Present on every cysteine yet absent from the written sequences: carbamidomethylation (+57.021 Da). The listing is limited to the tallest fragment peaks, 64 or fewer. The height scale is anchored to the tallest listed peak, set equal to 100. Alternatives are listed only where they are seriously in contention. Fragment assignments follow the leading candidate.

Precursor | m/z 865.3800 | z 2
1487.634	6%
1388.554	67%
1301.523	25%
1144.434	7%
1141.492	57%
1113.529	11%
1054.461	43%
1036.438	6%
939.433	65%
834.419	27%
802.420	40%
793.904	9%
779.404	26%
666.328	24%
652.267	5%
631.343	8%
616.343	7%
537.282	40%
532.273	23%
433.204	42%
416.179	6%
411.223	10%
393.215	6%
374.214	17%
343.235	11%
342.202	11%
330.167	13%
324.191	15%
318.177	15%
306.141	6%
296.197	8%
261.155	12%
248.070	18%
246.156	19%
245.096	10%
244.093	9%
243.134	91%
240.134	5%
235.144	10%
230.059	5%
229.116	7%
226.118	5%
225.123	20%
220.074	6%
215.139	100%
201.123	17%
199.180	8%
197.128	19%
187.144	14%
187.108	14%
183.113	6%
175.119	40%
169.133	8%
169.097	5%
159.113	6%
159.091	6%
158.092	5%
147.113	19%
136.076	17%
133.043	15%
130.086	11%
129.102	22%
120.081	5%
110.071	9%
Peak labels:
ion	m/z
y_1	175.119
y_2	246.156
y_3	374.214
y_4	537.282
y_6	779.404
y_7	939.433
y_8	1054.461
y_9	1141.492
y_10	1301.523
y_11	1388.554
y_12	1487.634
b_2	243.134
b_3	342.202
y_1-NH3	158.092
b_2-H2O	225.123
b_3-H2O	324.191
b_4-H2O	411.223
a_2	215.139
int. VS-CO	159.113
int. VS-H2O	169.097
int. VS	187.108
int. SC-CO	220.074
int. SC-H2O	230.059
int. SC	248.070
Imm-C(cam)	133.043
Imm-Y	136.076
Plausible peptides:
1. ELVSCSN(+0.98)CLEYQAR | 99%
Mass error: +0.4 ppm
Intensity explained: 61%
Neutral mass: 1728.745 Da
Order taken from the database: E1-L2, L9-E10

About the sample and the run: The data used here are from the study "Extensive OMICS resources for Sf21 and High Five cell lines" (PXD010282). Organisms in this study: Spodoptera frugiperda and Trichoplusia ni. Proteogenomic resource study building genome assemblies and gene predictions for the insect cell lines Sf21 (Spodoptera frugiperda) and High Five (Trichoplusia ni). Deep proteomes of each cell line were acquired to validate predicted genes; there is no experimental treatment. Sample details: strain: Sf21; material: cells; extract: tryptic peptides, high pH reversed-phase prefractionated; method: MaxQuant Andromeda peak list, HCD FTMS. The digest was prepared with trypsin. Charge deconvolution was applied to those fragments whose charge was readable.